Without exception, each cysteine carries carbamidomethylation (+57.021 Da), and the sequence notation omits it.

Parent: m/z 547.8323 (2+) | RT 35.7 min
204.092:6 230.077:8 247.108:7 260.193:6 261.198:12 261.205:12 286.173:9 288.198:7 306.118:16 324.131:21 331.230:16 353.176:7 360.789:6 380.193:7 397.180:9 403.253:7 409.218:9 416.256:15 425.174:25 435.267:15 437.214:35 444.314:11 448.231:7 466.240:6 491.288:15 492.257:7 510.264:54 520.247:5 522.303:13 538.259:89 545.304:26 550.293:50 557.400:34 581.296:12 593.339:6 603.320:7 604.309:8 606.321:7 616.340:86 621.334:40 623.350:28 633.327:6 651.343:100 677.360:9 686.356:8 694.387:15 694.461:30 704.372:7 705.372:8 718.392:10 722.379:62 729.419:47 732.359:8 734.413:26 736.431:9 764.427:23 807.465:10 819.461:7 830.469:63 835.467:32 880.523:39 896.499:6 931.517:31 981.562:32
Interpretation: ITGEHLIALK, probability 0.99
Elemental formula: C50H87N13O14; Theoretical neutral mass: 1093.6495 Da; Bonds covered: 7 of 9; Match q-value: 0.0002
Fragment annotation:
204.092 6 none
230.077 8 none
247.108 7 none
260.193 6 y(2)
261.198 12 none
261.205 12 none
286.173 9 none
288.198 7 none
306.118 16 int(GEH-H2O)
324.131 21 int(GEH)
331.230 16 y(3)
353.176 7 none
360.789 6 none
380.193 7 int(EHL)
397.180 9 none
403.253 7 y(7)-H2O++
409.218 9 none
416.256 15 none
425.174 25 int(TGEH)
435.267 15 int(HLIA)
437.214 35 int(GEHL)
444.314 11 y(4)
448.231 7 none
466.240 6 none
491.288 15 y(9)++
492.257 7 none
510.264 54 a(5)
520.247 5 b(5)-H2O
522.303 13 none
538.259 89 b(5)
545.304 26 none
550.293 50 none
557.400 34 y(5)
581.296 12 none
593.339 6 none
603.320 7 none
604.309 8 none
606.321 7 none
616.340 86 none
621.334 40 none
623.350 28 a(6)
633.327 6 b(6)-H2O
651.343 100 b(6)
677.360 9 none
686.356 8 none
694.387 15 none
694.461 30 y(6)
704.372 7 none
705.372 8 none
718.392 10 none
722.379 62 none
729.419 47 none
732.359 8 none
734.413 26 none
736.431 9 a(7)
764.427 23 b(7)
807.465 10 a(8)
819.461 7 none
830.469 63 none
835.467 32 b(8)
880.523 39 y(8)
896.499 6 none
931.517 31 none
981.562 32 y(9)
Further peaks fit a co-eluting peptide: YTTLAEQLR (2+, m/z 547.80): y(4) 545.304, y(5) 616.340, y(6) 729.419, y(7) 830.469, y(8) 931.517

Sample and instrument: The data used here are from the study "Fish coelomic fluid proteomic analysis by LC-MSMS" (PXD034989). Proteins were digested with trypsin. The data come from timsTOF Pro.